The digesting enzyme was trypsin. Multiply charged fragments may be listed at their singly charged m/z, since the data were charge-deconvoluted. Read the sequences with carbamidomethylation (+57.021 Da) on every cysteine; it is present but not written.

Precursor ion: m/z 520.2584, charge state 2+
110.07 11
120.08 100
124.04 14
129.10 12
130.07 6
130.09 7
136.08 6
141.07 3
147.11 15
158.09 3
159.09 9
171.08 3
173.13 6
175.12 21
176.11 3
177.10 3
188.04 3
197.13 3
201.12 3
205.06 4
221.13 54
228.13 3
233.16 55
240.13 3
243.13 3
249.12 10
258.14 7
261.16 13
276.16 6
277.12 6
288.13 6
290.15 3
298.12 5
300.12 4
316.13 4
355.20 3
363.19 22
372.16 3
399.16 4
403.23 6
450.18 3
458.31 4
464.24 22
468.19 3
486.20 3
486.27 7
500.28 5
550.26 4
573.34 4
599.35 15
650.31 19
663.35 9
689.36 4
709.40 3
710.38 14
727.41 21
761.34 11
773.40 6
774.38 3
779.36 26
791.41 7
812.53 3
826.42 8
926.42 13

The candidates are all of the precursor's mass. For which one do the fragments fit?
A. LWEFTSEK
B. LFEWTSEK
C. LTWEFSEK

The answer is B, LFEWTSEK. Looking at matched b and y ions, we get 5 for A, 8 for B and 4 for C.

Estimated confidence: 0.99
Assigned peaks: imm F = 120.08, a2+ = 233.16, y6+ = 779.36, y3+ = 363.19, y4+ = 464.24, y5+ = 650.31, y1+ = 147.11, y7+ = 926.42, b2+ = 261.16, y1-H2O+ = 129.10, y6-H2O+ = 761.34, internal FE-CO = 249.12, imm W = 159.09, y1-NH3+ = 130.09, y2-H2O+ = 258.14, y2+ = 276.16, internal WT = 288.13, internal FE = 277.12, internal EW-H2O = 298.12, internal EW = 316.13